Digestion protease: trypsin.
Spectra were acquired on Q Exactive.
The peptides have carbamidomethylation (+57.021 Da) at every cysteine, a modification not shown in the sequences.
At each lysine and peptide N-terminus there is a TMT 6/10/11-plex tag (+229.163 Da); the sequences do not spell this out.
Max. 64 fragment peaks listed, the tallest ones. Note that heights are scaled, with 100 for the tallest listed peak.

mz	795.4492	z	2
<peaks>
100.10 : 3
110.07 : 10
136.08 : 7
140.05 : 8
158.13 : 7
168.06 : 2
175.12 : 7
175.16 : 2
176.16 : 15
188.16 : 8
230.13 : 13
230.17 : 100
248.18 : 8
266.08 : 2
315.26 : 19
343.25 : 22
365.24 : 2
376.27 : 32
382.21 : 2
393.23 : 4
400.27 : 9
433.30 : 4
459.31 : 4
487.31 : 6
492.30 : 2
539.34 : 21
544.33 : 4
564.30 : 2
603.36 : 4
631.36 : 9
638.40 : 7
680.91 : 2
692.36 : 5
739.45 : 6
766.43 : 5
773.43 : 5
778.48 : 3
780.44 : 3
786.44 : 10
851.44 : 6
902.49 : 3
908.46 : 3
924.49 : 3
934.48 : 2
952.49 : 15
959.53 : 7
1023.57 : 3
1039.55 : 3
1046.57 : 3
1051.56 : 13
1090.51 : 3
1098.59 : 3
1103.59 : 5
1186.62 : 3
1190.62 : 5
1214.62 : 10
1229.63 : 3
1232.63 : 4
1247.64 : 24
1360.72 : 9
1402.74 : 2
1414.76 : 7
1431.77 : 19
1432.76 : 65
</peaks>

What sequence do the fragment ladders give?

The precursor has m/z 795.4492 and charge 2+, which gives a neutral mass of 1588.884 Da.

Stepping through the y ions from the C-terminus, beginning from water plus a proton (19.018):
y1 376.27: +357.25 = K(+229.16)
y2 539.34: +163.07 = Y
y3 638.40: +99.06 = V
y4 739.45: +101.05 = T
y6 959.53: +220.08 = a mass that would fit G + Y
y7 1046.57: +87.04 = S
y8 1103.59: +57.02 = G
y9 1190.62: +87.03 = S
y10 1247.64: +57.02 = G
Beyond the last y ion, up to the whole peptide (MH+): 342.25 = L/I with the terminal +229.16

b series, N-terminal end first, starting from the mass of a proton (1.007):
b1 343.25: +342.24 = L/I with the terminal +229.16
b2 400.27: +57.02 = G
b3 487.31: +87.04 = S
b4 544.33: +57.02 = G
b5 631.36: +87.03 = S
b7 851.44: +220.08 = a mass that would fit G + Y
b8 952.49: +101.05 = T
b9 1051.56: +99.07 = V
b10 1214.62: +163.06 = Y
(MH+ - H2O) less the final b ion: 357.26 = K(+229.16)

The steps fix LGSGS[220.08]TVYK, where a mass stands for residues that they leave open. Read L as L or I.

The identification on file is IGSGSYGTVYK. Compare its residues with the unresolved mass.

YG accounts for the 220.08 gap (calc. 220.085).
Whole peptide: calculated 1588.887 Da, measured 1588.884.

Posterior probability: 99%
Identified fragments: 136.08 -> immonium Y, 230.17 -> tag ion, 315.26 -> a1, 343.25 -> b1, 376.27 -> y1, 400.27 -> b2, 459.31 -> a3, 487.31 -> b3, 539.34 -> y2, 544.33 -> b4, 603.36 -> a5, 631.36 -> b5, 638.40 -> y3, 739.45 -> y4, 786.44 -> p-H2O 2+, 851.44 -> b7, 924.49 -> a8, 934.48 -> b8-H2O, 952.49 -> b8, 959.53 -> y6, 1023.57 -> a9, 1046.57 -> y7, 1051.56 -> b9, 1103.59 -> y8, 1186.62 -> a10, 1190.62 -> y9, 1214.62 -> b10, 1229.63 -> y10-H2O, 1247.64 -> y10